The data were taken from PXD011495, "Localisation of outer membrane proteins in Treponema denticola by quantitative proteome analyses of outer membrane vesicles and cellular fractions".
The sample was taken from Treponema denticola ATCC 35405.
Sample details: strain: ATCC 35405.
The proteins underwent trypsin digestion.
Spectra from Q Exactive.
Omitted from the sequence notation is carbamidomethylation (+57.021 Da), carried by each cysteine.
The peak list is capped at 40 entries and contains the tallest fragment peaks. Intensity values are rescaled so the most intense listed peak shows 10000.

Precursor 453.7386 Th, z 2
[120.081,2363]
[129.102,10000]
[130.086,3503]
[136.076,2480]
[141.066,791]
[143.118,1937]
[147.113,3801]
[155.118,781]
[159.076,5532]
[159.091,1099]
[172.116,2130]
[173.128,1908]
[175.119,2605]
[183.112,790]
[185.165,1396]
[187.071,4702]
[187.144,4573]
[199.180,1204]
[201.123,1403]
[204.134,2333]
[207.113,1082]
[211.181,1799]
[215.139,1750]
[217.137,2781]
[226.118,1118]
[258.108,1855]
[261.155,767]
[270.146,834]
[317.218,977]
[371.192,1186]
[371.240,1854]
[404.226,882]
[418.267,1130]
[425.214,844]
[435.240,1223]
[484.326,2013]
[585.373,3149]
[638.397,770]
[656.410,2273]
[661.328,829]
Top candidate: DAATLIM[+15.9949]R (probable)
Modified residues: oxidation on M7; Chemical formula: C37H67N11O13S; Monoisotopic mass: 905.4641 Da; Intensity explained: 30%; Order not shown by the fragments: D1-A2, T4-L5, I6-M7
Marked peaks: 175.119 y1, 435.240 y3, 187.071 b2, 258.108 b3, 371.240 y3-CH4SO, 484.326 y4-CH4SO, 585.373 y5-CH4SO, 656.410 y6-CH4SO, 159.076 a2